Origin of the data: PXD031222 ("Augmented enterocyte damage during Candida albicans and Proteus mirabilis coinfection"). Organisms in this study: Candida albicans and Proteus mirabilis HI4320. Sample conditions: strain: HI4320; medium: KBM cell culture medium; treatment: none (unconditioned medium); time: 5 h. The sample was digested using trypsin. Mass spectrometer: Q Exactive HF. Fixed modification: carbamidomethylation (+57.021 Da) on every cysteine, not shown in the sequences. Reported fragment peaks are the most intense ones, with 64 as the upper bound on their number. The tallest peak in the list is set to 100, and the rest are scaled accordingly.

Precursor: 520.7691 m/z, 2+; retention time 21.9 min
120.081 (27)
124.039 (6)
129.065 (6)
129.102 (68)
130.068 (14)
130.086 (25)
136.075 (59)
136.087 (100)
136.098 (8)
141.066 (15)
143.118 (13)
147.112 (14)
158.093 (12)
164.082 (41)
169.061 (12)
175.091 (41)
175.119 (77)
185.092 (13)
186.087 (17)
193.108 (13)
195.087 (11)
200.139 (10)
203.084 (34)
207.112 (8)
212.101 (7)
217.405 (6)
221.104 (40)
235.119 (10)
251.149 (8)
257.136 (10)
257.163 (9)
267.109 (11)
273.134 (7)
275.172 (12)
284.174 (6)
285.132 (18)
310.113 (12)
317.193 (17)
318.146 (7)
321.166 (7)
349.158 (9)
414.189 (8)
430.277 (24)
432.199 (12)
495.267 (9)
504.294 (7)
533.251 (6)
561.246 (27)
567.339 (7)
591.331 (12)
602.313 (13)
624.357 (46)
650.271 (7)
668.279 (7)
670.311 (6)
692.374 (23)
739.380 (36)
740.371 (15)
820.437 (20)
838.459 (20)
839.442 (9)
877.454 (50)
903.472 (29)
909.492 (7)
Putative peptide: [Delta:H(2)C(2)]-HGQTSMVVR, probability 0.85
Calculated monoisotopic mass: 1039.5233 Da; Precursor mass error: +0.3 ppm; Matched intensity: 36%; Bonds covered: 7 of 8; Protein match: Fructose-bisphosphate aldolase (fbaA, B4EUH9); Taxon: Proteus mirabilis; Neutral mass: 1039.524 Da; Residues whose order the peaks leave open: none
Matched peaks:
136.087	a1
175.119	y1
877.454	y8
164.082	b1
221.104	b2
692.374	y6
820.437	y7
193.108	a2
432.199	b4-H2O
158.093	y1-NH3
591.331	y5
257.163	y2-NH3
349.158	b3
650.271	b6-H2O
668.279	b6
318.146	internal SMV
504.294	y4
321.166	a3